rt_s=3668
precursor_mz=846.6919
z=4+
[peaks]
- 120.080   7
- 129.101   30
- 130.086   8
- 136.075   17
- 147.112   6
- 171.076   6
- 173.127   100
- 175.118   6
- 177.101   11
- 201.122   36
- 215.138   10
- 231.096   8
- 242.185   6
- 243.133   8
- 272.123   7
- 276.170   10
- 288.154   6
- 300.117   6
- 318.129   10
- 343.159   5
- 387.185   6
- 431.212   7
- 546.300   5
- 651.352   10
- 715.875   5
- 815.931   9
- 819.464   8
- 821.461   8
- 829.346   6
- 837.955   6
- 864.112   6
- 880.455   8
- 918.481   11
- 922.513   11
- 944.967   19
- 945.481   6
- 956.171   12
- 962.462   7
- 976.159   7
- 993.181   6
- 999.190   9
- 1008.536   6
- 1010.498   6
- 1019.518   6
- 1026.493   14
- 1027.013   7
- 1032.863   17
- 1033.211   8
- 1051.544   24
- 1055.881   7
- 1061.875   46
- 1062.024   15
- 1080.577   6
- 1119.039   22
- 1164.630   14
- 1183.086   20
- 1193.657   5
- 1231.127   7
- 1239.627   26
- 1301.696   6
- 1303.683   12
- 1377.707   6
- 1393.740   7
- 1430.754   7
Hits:
1. SLSTELFKLKNAYEESLEHLETFKRENK, confident, 99%
PTMs: none
Elemental formula: C151H239N39O49
Theoretical neutral mass: 3382.7409 Da
Residues whose order the peaks leave open: S1-L2, S16-L17, F23-K24, R25-N27
Ion assignments:
a2	173.127
y26^3	1061.875
b2	201.122
y1-H2O	129.101
y20^2	1239.627
y8	1051.544
y18^2	1119.039
y19^2	1183.086
y15^2	944.967
y25^3	1032.863
Y immonium	136.075
y17^2	1062.024
y16^2	1026.493
y9	1164.630
y23^3	956.171
y21^2	1303.683
y22^3	918.481
y7	922.513
internal EL-CO	215.138
internal FK	276.170
internal STE	318.129
y10^2	651.352
y24^3	999.190
y13^2	815.931
y6	821.461
internal TE	231.096
y1-NH3	130.086
y14^2	880.455
internal EL	243.133
F immonium	120.080
y11	1430.754
internal LSTE	431.212
y20-NH3^2	1231.127
y10	1301.696
y1	147.112
internal STE-H2O	300.117
internal KL	242.185
b3	288.154
y4	546.300
y11^2	715.875

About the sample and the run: Material from Homo sapiens was analysed. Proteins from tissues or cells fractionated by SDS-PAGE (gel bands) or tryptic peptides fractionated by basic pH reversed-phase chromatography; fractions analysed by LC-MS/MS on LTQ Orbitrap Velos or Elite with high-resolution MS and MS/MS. The proteins underwent trypsin digestion. The experiment used HCD for fragmentation.